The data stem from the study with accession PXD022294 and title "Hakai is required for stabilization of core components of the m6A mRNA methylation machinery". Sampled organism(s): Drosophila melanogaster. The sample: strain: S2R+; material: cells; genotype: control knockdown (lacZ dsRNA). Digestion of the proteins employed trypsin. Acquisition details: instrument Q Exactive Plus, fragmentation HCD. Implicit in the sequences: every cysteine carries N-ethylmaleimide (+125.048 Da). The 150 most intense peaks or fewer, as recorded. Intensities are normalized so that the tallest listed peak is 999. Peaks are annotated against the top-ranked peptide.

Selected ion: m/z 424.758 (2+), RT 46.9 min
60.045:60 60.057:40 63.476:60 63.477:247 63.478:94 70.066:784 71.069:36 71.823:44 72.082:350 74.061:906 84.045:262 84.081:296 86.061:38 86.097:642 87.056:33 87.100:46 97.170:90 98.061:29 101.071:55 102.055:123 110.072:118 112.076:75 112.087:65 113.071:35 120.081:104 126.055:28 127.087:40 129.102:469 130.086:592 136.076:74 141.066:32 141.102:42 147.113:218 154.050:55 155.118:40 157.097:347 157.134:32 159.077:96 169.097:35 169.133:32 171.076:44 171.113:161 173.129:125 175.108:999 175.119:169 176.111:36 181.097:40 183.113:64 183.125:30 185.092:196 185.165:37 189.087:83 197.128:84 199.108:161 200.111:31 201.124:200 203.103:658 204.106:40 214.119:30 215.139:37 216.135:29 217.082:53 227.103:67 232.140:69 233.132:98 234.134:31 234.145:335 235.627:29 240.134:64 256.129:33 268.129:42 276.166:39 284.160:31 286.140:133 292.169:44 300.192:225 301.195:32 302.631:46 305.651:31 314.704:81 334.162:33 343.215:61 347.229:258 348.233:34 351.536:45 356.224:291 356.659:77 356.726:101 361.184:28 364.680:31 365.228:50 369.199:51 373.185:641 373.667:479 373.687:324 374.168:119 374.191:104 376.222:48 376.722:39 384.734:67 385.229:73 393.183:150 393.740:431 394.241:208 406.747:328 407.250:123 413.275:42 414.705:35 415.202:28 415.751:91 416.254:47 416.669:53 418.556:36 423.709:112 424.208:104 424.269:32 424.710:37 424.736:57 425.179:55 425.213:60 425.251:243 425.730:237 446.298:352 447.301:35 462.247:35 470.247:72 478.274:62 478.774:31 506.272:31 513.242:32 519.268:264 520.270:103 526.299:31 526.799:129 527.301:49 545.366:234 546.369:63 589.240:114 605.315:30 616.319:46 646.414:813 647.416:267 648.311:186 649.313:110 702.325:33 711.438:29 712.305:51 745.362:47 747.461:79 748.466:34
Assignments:
60.045 immonium S
72.082 immonium V
74.061 a1
84.081 immonium K-NH3
86.097 immonium L/I
87.100 immonium L/I isotope
129.102 y1-H2O
130.086 y1-NH3
147.113 y1
173.129 TV-CO internal
175.108 a2
176.111 a2 isotope
183.113 TV-H2O internal
185.092 b2-H2O
201.124 TV internal
203.103 b2
204.106 b2 isotope
215.139 y4-NH3 2+
216.135 y2-H2O
234.145 y2
286.140 b3-H2O
300.192 TVV internal
301.195 TVV internal isotope
314.704 y6-H2O 2+
347.229 y3
348.233 y3 isotope
365.228 y7-H2O 2+
413.275 TVVI internal
415.751 p-H2O 2+
416.254 p-H2O 2+ isotope
446.298 y4
447.301 y4 isotope
545.366 y5
546.369 y5 isotope
646.414 y6
647.416 y6 isotope
747.461 y7
748.466 y7 isotope
Likeliest peptide: TTTVVISK
Reliability: 0.99
Monoisotopic mass: 847.5015 Da
Matched intensity: 45%
Residues the ladder does not order: none